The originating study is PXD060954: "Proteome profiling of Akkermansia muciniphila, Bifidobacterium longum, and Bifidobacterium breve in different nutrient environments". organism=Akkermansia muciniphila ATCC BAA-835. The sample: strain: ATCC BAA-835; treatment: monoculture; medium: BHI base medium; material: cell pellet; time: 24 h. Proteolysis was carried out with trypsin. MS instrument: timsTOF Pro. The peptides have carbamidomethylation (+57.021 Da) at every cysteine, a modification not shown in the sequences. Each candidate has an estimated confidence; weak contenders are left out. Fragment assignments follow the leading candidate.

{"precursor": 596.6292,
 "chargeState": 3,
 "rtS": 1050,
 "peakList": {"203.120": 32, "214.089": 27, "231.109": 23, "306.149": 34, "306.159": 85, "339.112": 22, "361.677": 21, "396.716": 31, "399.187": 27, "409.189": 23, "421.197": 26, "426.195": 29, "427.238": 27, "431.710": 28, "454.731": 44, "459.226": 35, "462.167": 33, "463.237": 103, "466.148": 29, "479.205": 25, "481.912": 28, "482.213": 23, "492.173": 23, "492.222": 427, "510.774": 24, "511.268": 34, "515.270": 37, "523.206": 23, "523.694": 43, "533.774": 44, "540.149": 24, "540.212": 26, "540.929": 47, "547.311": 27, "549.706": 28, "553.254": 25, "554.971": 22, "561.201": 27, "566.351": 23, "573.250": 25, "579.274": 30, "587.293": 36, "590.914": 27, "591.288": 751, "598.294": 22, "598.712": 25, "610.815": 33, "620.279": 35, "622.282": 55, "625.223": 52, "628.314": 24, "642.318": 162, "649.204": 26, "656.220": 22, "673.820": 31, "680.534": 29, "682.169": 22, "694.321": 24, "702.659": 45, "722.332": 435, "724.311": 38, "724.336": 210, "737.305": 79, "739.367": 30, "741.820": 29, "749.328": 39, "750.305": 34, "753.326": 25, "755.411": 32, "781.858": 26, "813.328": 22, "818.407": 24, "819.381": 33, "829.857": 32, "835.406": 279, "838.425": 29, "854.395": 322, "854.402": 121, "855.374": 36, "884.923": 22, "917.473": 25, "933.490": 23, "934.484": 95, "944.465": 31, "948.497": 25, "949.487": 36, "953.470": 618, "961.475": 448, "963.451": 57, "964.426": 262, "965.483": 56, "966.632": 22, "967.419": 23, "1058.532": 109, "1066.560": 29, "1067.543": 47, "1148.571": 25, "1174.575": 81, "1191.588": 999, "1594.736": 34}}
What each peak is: 306.159 (y2 +MR) | 492.222 (y4 +GE) | 591.288 (y5 +V) | 722.332 (y6 +M) | 361.677 (y6(2+)) | 835.406 (y7 +I) | 934.484 (y8 +V) | 642.318 (b6) | 739.367 (b7 +P) | 854.402 (b8 +D) | 953.470 (b9 +V) | 1066.560 (b10 +I) | 533.774 (b10(2+)) | 917.473 (y8-NH3) | 459.226 (y8-NH3(2+)) | 622.282 (y11-H2O(2+))
Shortlist:
#1 GALREDPDVIMVGEMR (very high, 99%)
Mods: none
Formula: C74H126N22O25S2
Calculated monoisotopic mass: 1786.8706 Da
Bond coverage: 8 of 15
From protein: Twitching motility protein (Amuc_0165, B2ULW5)
Protein positions: 199-214
Neutral mass: 1786.866 Da
Order not shown by the fragments: G1-D6, G13-E14, M15-R16